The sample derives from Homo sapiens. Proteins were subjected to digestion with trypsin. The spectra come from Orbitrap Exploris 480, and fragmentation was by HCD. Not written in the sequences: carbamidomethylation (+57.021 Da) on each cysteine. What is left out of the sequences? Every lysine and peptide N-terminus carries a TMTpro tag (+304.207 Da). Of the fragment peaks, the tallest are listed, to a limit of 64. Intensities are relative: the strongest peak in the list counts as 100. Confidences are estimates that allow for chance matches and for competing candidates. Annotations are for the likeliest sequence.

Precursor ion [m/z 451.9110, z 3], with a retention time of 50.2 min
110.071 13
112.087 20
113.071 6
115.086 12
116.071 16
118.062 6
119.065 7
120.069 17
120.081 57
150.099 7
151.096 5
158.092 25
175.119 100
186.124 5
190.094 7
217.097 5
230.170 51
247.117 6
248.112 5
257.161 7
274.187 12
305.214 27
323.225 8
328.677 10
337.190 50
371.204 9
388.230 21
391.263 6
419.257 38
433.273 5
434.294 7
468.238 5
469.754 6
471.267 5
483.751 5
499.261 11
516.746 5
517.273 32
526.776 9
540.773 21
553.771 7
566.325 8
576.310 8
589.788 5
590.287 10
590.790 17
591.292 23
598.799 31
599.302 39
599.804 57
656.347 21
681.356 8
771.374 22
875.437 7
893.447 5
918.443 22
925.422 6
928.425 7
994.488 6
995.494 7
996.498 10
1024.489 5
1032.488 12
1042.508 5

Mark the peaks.
112.087	immonium R-NH3
120.081	immonium F
158.092	y1-NH3
175.119	y1
257.161	y2-NH3
274.187	y2
305.214	cleaved tag
328.677	y5-NH3 2+
337.190	y5 2+
371.204	y3-NH3
388.230	y3
391.263	a1
419.257	b1
468.238	y7 2+
483.751	b5 2+
499.261	y4-H2O
517.273	y4
540.773	b6 2+
566.325	b2
656.347	y5-NH3
681.356	b3
771.374	y6-NH3
918.443	y7-NH3

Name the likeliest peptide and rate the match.
1. NFDRENVR - almost certain, 99%

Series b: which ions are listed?
b1, b2, b3, b5 and b6.

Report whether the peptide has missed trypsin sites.
The missed-cleavage count is 1, with no cut after R4.

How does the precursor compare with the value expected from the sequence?
The error is -0.7 ppm relative to the theoretical m/z of 451.9113.

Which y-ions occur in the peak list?
y1, y2, y3, y4, y5 and y7.